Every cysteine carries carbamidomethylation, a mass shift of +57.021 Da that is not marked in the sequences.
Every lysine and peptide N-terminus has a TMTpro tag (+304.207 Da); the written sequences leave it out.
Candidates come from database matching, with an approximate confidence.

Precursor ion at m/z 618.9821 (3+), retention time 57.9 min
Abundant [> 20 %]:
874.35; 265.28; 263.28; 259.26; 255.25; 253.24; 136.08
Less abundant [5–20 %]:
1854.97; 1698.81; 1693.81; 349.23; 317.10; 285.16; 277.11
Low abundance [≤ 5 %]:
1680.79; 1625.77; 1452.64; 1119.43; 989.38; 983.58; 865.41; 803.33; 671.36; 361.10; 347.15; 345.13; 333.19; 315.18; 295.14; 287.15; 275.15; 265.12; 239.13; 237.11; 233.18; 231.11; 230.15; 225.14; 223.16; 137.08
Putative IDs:
  KEDAYSCSMR | 0.75
Measured neutral mass: 1853.924 Da
Assigned peaks: 136.08 [Imm-Y], 137.08 [Imm-Y+i], 803.33 [y6], 874.35 [y7], 989.38 [y8], 1680.79 [b9]

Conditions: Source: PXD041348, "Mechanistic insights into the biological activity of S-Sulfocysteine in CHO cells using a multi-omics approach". The sample comes from Cricetulus griseus. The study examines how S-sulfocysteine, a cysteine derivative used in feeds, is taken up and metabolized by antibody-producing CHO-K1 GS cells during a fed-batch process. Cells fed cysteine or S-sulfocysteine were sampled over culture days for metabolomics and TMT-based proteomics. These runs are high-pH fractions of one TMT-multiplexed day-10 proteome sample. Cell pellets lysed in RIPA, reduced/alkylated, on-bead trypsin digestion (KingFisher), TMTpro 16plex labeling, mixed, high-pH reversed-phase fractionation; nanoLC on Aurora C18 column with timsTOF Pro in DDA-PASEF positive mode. Sample details: run type: fraction series; strain: CHO-K1 GS; material: cells; extract: tryptic peptides, high pH reversed-phase fraction; fraction: fraction 2. The digesting enzyme was trypsin. MS instrument: timsTOF Pro.